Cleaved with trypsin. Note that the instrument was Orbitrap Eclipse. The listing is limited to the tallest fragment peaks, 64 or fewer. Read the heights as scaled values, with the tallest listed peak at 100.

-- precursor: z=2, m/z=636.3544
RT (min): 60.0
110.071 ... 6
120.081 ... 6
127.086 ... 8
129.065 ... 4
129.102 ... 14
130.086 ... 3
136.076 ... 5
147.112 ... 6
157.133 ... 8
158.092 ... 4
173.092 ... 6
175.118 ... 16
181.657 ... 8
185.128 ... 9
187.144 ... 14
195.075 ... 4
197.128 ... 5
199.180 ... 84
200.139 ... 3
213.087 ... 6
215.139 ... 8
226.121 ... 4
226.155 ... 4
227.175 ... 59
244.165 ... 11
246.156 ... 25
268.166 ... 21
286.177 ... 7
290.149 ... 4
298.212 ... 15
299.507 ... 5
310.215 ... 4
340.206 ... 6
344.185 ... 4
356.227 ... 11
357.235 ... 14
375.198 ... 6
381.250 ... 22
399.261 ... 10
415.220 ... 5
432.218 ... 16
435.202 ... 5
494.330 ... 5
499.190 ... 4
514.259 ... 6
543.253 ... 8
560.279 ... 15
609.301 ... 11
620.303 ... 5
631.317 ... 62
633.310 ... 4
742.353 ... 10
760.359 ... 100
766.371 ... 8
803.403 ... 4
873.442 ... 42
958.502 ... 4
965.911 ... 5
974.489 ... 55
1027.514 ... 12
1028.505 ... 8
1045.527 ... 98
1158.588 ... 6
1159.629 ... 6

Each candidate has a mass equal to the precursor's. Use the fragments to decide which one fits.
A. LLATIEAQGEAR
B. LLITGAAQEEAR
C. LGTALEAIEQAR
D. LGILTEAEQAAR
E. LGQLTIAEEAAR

A = LLATIEAQGEAR.

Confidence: secure
Ions assigned: int(LA-CO) 157.133 | y1-NH3 158.092 | int(AT) 173.092 | y1 175.118 | int(LA) 185.128 | int(TI-CO) 187.144 | int(TI-H2O) 197.128 | a2 199.180 | int(TI) 215.139 | b2 227.175 | y2 246.156 | int(LAT-H2O) 268.166 | int(LAT) 286.177 | b3 298.212 | y3 375.198 | b4-H2O 381.250 | b4 399.261 | int(ATIE) 415.220 | y4 432.218 | b5-H2O 494.330 | y10-H2O 2+ 514.259 | y5-NH3 543.253 | y5 560.279 | y6 631.317 | y7-H2O 742.353 | y7 760.359 | y8 873.442 | y9 974.489 | y10-H2O 1027.514 | y10-NH3 1028.505 | y10 1045.527